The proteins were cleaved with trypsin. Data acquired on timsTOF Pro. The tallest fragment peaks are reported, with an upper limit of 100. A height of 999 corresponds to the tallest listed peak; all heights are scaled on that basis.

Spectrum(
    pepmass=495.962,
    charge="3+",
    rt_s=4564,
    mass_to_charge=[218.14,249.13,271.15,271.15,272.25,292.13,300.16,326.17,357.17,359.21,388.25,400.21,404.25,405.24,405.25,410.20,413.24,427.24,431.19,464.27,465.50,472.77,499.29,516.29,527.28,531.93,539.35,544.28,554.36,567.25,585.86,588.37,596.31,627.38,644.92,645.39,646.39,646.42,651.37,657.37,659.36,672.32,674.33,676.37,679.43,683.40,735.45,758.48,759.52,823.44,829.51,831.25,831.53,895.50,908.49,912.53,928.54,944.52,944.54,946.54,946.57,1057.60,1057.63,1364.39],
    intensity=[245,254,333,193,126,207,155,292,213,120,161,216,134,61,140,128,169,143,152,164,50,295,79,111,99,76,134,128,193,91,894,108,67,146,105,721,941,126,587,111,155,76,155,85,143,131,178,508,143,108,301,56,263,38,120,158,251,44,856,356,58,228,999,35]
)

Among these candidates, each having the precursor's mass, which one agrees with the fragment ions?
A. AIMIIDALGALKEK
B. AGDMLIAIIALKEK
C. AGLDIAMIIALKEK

AIMIIDALGALKEK, candidate A.

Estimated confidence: secure
Peak annotations: y3 (404.25) | y5 (588.37) | y6 (645.39) | y7 (758.48) | y8 (829.51) | y9 (944.54) | y9++ (472.77) | y10 (1057.63) | y11++ (585.86) | y12++ (651.37) | b6 (657.37) | y6-H2O (627.38) | int(IDA) (300.16) | int(IIDA) (413.24)